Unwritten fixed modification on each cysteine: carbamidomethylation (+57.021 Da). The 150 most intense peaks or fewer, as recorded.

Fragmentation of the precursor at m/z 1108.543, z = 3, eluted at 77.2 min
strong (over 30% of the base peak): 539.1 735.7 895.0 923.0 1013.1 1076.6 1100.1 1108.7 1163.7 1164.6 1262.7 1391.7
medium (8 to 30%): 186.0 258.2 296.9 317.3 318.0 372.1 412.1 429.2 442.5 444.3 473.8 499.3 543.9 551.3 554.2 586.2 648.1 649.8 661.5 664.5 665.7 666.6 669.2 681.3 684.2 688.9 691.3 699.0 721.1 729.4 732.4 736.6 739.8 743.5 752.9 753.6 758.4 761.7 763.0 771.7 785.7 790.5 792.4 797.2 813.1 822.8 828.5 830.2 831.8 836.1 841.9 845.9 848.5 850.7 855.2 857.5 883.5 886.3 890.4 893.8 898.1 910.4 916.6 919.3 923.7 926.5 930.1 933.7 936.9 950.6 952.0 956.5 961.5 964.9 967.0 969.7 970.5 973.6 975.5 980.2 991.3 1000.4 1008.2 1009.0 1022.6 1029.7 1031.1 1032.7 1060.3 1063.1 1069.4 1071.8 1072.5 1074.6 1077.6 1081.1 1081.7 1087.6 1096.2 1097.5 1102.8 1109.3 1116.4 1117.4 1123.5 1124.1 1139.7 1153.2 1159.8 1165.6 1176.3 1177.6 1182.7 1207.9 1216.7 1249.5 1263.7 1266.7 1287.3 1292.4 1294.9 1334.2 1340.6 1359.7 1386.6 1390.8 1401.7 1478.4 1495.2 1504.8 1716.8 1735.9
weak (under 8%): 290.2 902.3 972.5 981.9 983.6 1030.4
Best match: EGQDLDKDKLTMTLETNGAVSPEDALAYAAR isolated at M+1
ID confidence: 0.85
Molecular formula: C140H228N38O53S | Bond coverage: 9 of 30 | Source protein: DNA-directed RNA polymerase subunit alpha (rpoA, A0AAX3WPF1) | Organism: Methylorubrum extorquens
Peak labels: y(3) (317.3), y(10)++ (539.1), y(5) (551.3), y(6) (664.5), y(7) (735.7), y(7) iso1 (736.6), y(15)++ (752.9), b(17)++ (967.0), b(19)++ (1031.1), y(10) (1076.6), y(10) iso1 (1077.6), b(21)++ (1124.1), y(11) (1163.7), y(11) iso1 (1164.6), y(12) (1262.7), y(12) iso1 (1263.7), b(24)++ (1294.9), y(14) (1390.8), y(15) or y(28)++ (1504.8)

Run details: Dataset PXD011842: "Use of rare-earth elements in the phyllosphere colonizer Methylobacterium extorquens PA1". The specimen is from Methylorubrum extorquens PA1. Recorded for this sample: strain: PA1; material: bacterial cells. Proteins were subjected to digestion with trypsin. Fragmentation was carried out by HCD, with Orbitrap Fusion as the instrument. Low-resolution MS/MS; allow 0.5 m/z on fragment masses.